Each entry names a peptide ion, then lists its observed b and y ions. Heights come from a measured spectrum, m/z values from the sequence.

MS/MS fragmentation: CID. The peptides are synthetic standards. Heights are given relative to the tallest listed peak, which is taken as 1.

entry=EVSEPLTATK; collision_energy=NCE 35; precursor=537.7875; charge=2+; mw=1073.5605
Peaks
229.1183|0.03 "b2"
248.1605|0.03 "y2"
267.1683|0.01 "y5++"
315.6947|0.02 "y6++"
316.1503|0.02 "b3"
319.1976|0.09 "y3"
380.2160|0.02 "y7++"
420.2453|0.08 "y4"
423.7320|0.14 "y8++"
445.1929|0.03 "b4"
473.2662|0.01 "y9++"
533.3293|0.01 "y5"
542.2457|0.01 "b5"
630.3821|1.00 "y6"
655.3297|0.01 "b6"
756.3774|0.01 "b7"
759.4247|0.03 "y7"
827.4146|0.01 "b8"
846.4567|0.18 "y8"
928.4622|0.01 "b9"
945.5251|0.01 "y9"

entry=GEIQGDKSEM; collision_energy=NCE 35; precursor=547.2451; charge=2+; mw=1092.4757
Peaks
187.0713|0.10 "b2"
279.1009|0.05 "y2"
300.1554|0.22 "b3"
305.1311|0.01 "y5++"
366.1329|0.07 "y3"
397.6711|0.05 "y7++"
408.1983|0.02 "b8++"
428.2140|0.13 "b4"
454.2131|0.75 "y8++"
472.7196|0.31 "b9++"
485.2354|0.05 "b5"
494.2279|0.11 "y4"
600.2624|0.09 "b6"
609.2549|0.10 "y5"
666.2763|0.86 "y6"
728.3574|0.10 "b7"
794.3349|0.40 "y7"
815.3893|0.18 "b8"
907.4189|0.10 "y8"
944.4319|1.00 "b9"

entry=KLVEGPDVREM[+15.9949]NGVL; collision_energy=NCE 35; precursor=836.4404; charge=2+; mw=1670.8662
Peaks
242.1863|0.01 "b2"
288.1918|0.01 "y3"
341.2547|0.07 "b3"
370.2029|0.01 "b7++"
402.2347|0.01 "y4"
467.2448|0.01 "y8++"
470.2973|0.15 "b4"
527.3188|0.06 "b5"
549.2701|0.01 "y5"
562.3090|0.01 "b10++"
573.2846|0.01 "y10++"
601.7953|0.03 "y11++"
624.3715|0.01 "b6"
635.8267|0.05 "b11++"
666.3167|0.02 "y12++"
678.3127|0.01 "y6"
692.8481|0.10 "b12++"
715.8508|0.03 "y13++"
721.3588|0.14 "b13++"
739.3985|1.00 "b7"
770.8931|0.77 "b14++"
772.3929|0.11 "y14++"
838.4669|0.01 "b8"
933.4822|0.67 "y8"
994.5680|0.07 "b9"
1048.5092|0.02 "y9"
1123.6106|0.05 "b10"
1145.5619|0.21 "y10"
1202.5834|0.59 "y11"
1270.6460|0.02 "b11"
1331.6260|0.20 "y12"
1384.6890|0.01 "b12"
1430.6945|0.14 "y13"
1441.7104|0.01 "b13"
1540.7788|0.01 "b14"
1543.7784|0.06 "y14"

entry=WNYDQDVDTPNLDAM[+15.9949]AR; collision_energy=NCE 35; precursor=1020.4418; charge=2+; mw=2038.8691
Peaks
301.1295|0.01 "b2"
393.1915|0.02 "y3"
452.2213|0.01 "y8++"
464.1928|0.10 "b3"
464.2286|0.10 "y4"
502.7451|0.01 "y9++"
560.2586|0.01 "y10++"
579.2198|0.16 "b4"
579.2555|0.16 "y5"
667.3063|0.01 "y12++"
692.3396|0.04 "y6"
707.2784|0.05 "b5"
731.3356|0.01 "y13++"
806.3825|0.05 "y7"
822.3053|0.09 "b6"
870.3807|0.10 "y15++"
903.4353|1.00 "y8"
921.3737|0.16 "b7"
927.4022|0.03 "y16++"
1004.4830|0.45 "y9"
1036.4006|0.11 "b8"
1119.5099|0.72 "y10"
1137.4484|0.24 "b9"
1218.5784|0.19 "y11"
1234.5011|0.01 "b10"
1333.6052|0.16 "y12"
1348.5441|0.02 "b11"
1461.6281|0.13 "b12"
1461.6638|0.13 "y13"
1576.6550|0.13 "b13"
1576.6908|0.13 "y14"
1647.6921|0.01 "b14"
1739.7542|0.03 "y15"
1794.7275|0.01 "b15"
1853.7970|0.01 "y16"
1865.7646|0.02 "b16"

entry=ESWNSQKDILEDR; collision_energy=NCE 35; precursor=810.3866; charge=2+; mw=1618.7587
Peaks
290.1459|0.34 "y2"
403.1612|0.01 "b3"
419.1885|0.24 "y3"
444.7429|0.02 "y7++"
488.2120|0.01 "b8++"
508.7722|0.01 "y8++"
517.2042|0.04 "b4"
532.2725|0.65 "y4"
552.2882|0.08 "y9++"
601.2960|0.04 "b10++"
604.2361|0.04 "b5"
609.3097|0.35 "y10++"
645.3566|0.99 "y5"
665.8173|0.01 "b11++"
702.3493|0.76 "y11++"
723.3308|0.01 "b12++"
732.2947|0.05 "b6"
745.8654|0.84 "y12++"
760.3835|1.00 "y6"
860.3897|0.03 "b7"
888.4785|0.75 "y7"
975.4166|0.42 "b8"
1016.5371|0.37 "y8"
1088.5007|0.19 "b9"
1103.5691|0.72 "y9"
1201.5848|0.15 "b10"
1217.6121|0.27 "y10"
1330.6273|0.15 "b11"
1403.6914|0.02 "y11"
1445.6543|0.28 "b12"

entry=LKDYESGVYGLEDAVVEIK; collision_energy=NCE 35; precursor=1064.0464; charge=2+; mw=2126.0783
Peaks
357.2133|0.03 "b3"
389.2395|0.06 "y3"
488.3079|0.16 "y4"
508.2871|0.01 "y9++"
520.2766|0.06 "b4"
528.2559|0.02 "b9++"
556.7666|0.01 "b10++"
587.3763|0.06 "y5"
613.3086|0.01 "b11++"
618.3295|0.01 "y11++"
649.3192|0.13 "b5"
658.4134|0.25 "y6"
696.3745|0.01 "y13++"
735.3434|0.01 "b13++"
736.3512|0.07 "b6"
773.4404|0.13 "y7"
793.3727|0.04 "b7"
804.4118|0.02 "y15++"
820.3961|0.03 "b15++"
869.9304|0.02 "b16++"
885.9434|0.03 "y16++"
892.4411|0.53 "b8"
902.4829|0.21 "y8"
934.4517|0.06 "b17++"
943.4569|0.02 "y17++"
1015.5670|0.12 "y9"
1055.5044|0.26 "b9"
1072.5885|0.34 "y10"
1112.5259|0.07 "b10"
1225.6100|0.13 "b11"
1235.6519|1.00 "y11"
1334.7202|0.13 "y12"
1354.6525|0.10 "b12"
1391.7417|0.29 "y13"
1469.6794|0.19 "b13"
1478.7737|0.44 "y14"
1540.7166|0.05 "b14"
1607.8163|0.10 "y15"
1639.7850|0.14 "b15"
1738.8534|0.11 "b16"
1770.8796|0.08 "y16"
1867.8960|0.09 "b17"
1885.9066|0.10 "y17"
1980.9801|0.02 "b18"

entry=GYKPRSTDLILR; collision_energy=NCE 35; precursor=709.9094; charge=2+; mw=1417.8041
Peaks
221.0921|0.01 "b2"
288.2030|0.02 "y2"
345.1901|0.01 "b6++"
349.1870|0.01 "b3"
395.7140|0.01 "b7++"
401.2871|0.01 "y3"
409.2425|0.03 "y7++"
446.2398|0.01 "b4"
453.2274|0.01 "b8++"
487.2931|0.01 "y8++"
509.7694|0.02 "b9++"
514.3712|1.00 "y4"
535.8195|0.14 "y9++"
566.3115|0.06 "b10++"
599.8669|0.05 "y10++"
602.3409|0.04 "b5"
622.8535|0.05 "b11++"
629.3981|0.02 "y5"
681.3986|0.08 "y11++"
689.3729|0.06 "b6"
730.4457|0.03 "y6"
790.4206|0.01 "b7"
817.4778|0.09 "y7"
905.4476|0.97 "b8"
973.5789|0.01 "y8"
1018.5316|0.07 "b9"
1070.6317|0.02 "y9"
1131.6157|0.11 "b10"
1198.7267|0.01 "y10"
1244.6997|0.19 "b11"

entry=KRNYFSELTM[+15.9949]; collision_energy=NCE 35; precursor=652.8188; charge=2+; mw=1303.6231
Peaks
267.1009|0.44 "y2"
285.2033|0.05 "b2"
355.1927|0.02 "b5++"
380.1850|0.17 "y3"
399.2463|0.06 "b3"
463.2299|0.05 "b7++"
509.2276|0.03 "y4"
519.7720|0.34 "b8++"
562.3096|0.21 "b4"
570.2958|1.00 "b9++"
596.2596|0.14 "y5"
709.3780|0.39 "b5"
743.3280|0.05 "y6"
796.4100|0.10 "b6"
906.3914|0.03 "y7"
925.4526|0.42 "b7"
1020.4343|0.04 "y8"
1038.5367|0.75 "b8"
1139.5844|0.25 "b9"
1176.5354|0.07 "y9"